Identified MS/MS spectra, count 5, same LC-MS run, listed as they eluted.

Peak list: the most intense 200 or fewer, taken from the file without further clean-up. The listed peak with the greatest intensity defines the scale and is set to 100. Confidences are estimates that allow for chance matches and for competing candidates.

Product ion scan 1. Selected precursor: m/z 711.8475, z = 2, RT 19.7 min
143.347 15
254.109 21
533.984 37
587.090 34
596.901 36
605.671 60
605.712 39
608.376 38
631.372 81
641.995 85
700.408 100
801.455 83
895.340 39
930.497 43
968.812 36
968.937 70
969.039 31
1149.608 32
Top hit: AEYEETGAVIANR
Confidence in the match: very likely, 90%
Other contenders: none in contention
Organism: Spironucleus salmonicida
Residues the ladder does not order: A1-E4, G7-R13
Fragment matches: y7 700.41, y8 801.46, y9 930.50

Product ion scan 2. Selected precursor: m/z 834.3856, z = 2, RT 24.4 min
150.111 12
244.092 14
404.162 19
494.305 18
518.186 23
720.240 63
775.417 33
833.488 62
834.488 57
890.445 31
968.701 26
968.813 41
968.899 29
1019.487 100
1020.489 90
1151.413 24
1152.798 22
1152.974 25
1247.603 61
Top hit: EYQDIEDGDTEILK
Confidence in the match: very likely, 90%
Other contenders: none in contention
Organism: Spironucleus salmonicida
Residues the ladder does not order: E1-Q3, D4-I5, G8-K14
Fragment matches: QD internal 244.09, b4-H2O 518.19, y7 775.42, y8 890.45, y9 1019.49, y9 isotope 1020.49, y11 1247.60

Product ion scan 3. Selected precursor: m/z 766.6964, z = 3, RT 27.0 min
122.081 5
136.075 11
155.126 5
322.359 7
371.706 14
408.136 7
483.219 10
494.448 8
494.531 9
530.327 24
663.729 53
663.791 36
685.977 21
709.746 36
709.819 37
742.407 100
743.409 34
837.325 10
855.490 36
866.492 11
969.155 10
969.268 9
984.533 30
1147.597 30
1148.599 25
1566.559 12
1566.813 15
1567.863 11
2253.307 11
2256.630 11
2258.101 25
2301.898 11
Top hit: AQETDEYVSQYELPDGNVIK
Confidence in the match: very likely, 90%
Other contenders: none in contention
Organism: Spironucleus salmonicida
Residues the ladder does not order: A1-Y7, V8-Q10, P14-D15, G16-K20
Fragment matches: Y immonium 136.08, y7^2 371.71, DEY internal 408.14, PDGNV internal 483.22, y5 530.33, y7 742.41, y7 isotope 743.41, b7 837.33, y8 855.49, y9 984.53, y10 1147.60, y10 isotope 1148.60

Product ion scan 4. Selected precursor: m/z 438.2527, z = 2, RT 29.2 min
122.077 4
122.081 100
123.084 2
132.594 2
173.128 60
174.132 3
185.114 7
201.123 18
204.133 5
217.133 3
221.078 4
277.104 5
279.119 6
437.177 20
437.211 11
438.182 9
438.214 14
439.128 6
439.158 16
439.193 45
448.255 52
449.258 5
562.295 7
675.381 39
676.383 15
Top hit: SLLNPFGK
Confidence in the match: near certain, 99%
Other contenders: none in contention
Organism: Spironucleus salmonicida
Residues the ladder does not order: S1-L2, P5-F6, G7-K8
Fragment matches: a2 173.13, a2 isotope 174.13, b2 201.12, y2 204.13, y4 448.26, y4 isotope 449.26, y5 562.30, y6 675.38, y6 isotope 676.38

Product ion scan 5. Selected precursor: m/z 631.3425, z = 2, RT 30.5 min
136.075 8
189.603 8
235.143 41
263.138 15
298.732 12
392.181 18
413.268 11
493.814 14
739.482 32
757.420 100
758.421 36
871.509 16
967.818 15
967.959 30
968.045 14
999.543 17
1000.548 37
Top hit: VYELPDLISGR
Confidence in the match: very likely, 90%
Other contenders: none in contention
Organism: Spironucleus salmonicida
Residues the ladder does not order: V1-Y2, P5-R11
Fragment matches: Y immonium 136.08, a2 235.14, b2 263.14, b3 392.18, y7 757.42, y7 isotope 758.42, y9 999.54

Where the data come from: Organism of origin: Spironucleus salmonicida. Recorded for this sample: extract: native anti-HA co-immunoprecipitation eluate. The protein sample was treated with trypsin for digestion. Tandem mass spectra were obtained on Orbitrap Fusion Lumos.